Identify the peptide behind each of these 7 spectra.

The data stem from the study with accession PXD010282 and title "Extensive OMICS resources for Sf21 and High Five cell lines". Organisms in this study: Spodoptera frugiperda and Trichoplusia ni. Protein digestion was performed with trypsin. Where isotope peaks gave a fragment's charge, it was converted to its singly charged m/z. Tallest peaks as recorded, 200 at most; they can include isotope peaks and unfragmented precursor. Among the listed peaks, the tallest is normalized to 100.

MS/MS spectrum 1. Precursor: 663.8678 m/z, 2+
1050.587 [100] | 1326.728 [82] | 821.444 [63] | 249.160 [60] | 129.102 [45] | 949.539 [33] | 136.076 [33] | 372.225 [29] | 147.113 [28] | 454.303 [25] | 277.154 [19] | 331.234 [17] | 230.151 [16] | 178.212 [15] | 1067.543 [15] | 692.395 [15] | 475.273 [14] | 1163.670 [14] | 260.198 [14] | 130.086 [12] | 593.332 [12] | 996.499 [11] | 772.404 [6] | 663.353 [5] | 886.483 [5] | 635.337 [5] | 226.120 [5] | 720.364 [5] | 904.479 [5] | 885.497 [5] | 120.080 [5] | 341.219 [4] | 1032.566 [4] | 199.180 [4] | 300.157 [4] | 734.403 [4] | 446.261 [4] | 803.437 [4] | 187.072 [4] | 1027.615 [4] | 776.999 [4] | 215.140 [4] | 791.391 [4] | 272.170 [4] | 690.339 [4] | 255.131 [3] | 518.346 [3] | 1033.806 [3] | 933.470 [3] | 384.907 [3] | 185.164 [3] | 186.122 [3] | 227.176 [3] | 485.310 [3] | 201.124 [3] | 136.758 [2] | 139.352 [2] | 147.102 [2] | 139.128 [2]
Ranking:
1) YLTKEVFDALK: 0.99
Marked peaks:
1050.587	y(9)
1326.728	prec
821.444	y(7)
249.160	a(2)
129.102	y(1)-H2O
949.539	y(8)
136.076	imm. Y
147.113	y(1)
277.154	b(2)
331.234	y(3)
230.151	int(TK)
1067.543	b(9)
692.395	y(6)
475.273	y(8) 2+
1163.670	y(10)
260.198	y(2)
130.086	y(1)-NH3
593.332	y(5)
996.499	b(8)
635.337	b(5)
120.080	imm. F
1032.566	y(9)-H2O
300.157	int(DAL)
734.403	b(6)
446.261	y(4)
803.437	y(7)-H2O
187.072	int(DA)
215.140	int(LT)

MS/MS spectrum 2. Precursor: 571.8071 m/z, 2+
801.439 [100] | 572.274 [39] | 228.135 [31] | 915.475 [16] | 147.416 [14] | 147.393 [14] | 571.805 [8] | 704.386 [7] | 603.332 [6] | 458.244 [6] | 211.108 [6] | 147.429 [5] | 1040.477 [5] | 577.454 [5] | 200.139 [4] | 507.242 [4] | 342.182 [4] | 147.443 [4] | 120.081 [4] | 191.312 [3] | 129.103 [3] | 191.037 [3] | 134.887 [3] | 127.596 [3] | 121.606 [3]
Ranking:
1) LNNPTGGWRK: 0.90
Marked peaks:
801.439	y(7)
228.135	b(2)
915.475	y(8)
571.805	prec 2+
704.386	y(6)
603.332	y(5)
458.244	y(8) 2+
211.108	b(2)-NH3
200.139	a(2)
342.182	b(3)
129.103	y(1)-H2O

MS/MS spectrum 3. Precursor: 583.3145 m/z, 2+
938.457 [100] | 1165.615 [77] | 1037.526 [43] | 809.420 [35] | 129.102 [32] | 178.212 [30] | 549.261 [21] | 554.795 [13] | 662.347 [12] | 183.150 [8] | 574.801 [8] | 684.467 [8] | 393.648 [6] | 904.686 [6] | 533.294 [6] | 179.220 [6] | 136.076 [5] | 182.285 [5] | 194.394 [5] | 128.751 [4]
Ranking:
1) KVEFSADTLR: 0.90
Marked peaks:
938.457	y(8)
1165.615	prec
1037.526	y(9)
809.420	y(7)
662.347	b(6)
574.801	prec-NH3 2+

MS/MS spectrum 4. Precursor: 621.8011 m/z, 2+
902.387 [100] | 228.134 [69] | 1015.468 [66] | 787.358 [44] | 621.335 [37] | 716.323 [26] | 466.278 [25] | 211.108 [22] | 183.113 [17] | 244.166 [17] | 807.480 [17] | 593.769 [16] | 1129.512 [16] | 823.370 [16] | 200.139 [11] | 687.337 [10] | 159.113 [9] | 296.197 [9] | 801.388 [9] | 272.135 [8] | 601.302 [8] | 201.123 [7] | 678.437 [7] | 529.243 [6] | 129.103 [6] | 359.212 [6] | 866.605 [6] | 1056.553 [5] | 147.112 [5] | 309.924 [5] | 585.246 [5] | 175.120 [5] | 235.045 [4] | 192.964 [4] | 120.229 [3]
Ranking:
1) LNLDADNENPK: 0.99
Marked peaks:
902.387	y(8)
228.134	b(2)
1015.468	y(9)
787.358	y(7)
716.323	y(6)
211.108	b(2)-NH3
244.166	y(2)
1129.512	y(10)
200.139	a(2)
129.103	y(1)-H2O
147.112	y(1)

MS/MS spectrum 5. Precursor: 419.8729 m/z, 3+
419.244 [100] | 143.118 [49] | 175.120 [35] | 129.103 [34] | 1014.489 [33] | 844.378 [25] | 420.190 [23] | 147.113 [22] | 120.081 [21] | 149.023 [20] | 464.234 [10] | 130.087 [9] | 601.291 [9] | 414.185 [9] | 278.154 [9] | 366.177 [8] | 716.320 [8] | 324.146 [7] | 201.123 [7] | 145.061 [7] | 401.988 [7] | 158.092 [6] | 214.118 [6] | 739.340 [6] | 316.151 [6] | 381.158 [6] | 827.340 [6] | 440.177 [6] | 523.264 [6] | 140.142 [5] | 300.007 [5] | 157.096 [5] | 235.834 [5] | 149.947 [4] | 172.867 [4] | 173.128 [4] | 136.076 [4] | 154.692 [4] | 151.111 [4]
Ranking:
1) SGVGIQDHWMK: 0.99
Marked peaks:
129.103	y(1)-H2O
1014.489	y(8)
844.378	y(6)
147.113	y(1)
464.234	y(3)
130.087	y(1)-NH3
601.291	y(4)
278.154	y(2)
716.320	y(5)
145.061	b(2)
214.118	int(GVG)

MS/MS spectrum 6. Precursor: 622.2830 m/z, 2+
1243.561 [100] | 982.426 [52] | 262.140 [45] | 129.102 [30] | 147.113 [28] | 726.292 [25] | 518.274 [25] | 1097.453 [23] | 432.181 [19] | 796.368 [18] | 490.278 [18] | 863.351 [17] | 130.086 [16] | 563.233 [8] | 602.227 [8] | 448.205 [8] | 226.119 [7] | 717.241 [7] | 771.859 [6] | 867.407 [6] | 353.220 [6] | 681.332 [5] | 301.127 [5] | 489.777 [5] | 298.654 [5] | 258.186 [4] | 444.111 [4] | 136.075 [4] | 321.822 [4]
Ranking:
1) (pyro)-QLGVHYDADDK: 0.99
Marked peaks:
1243.561	prec
982.426	b(9)
262.140	y(2)
129.102	y(1)-H2O
147.113	y(1)
726.292	y(6)
518.274	b(5)
1097.453	b(10)
432.181	y(7) 2+
796.368	b(7)
490.278	a(5)
863.351	y(7)
130.086	y(1)-NH3
563.233	y(5)
448.205	y(4)
867.407	b(8)
681.332	b(6)
136.075	imm. Y

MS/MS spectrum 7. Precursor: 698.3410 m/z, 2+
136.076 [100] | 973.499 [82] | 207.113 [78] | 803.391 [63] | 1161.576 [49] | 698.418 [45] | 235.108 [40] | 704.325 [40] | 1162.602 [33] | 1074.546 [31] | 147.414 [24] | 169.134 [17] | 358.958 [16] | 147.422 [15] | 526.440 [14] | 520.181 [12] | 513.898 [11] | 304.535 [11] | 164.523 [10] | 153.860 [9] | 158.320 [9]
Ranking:
1) YASTGLVNEQGEK: 0.90
Marked peaks:
136.076	imm. Y
973.499	y(9)
207.113	a(2)
803.391	y(7)
1161.576	y(11)
235.108	b(2)
704.325	y(6)
1074.546	y(10)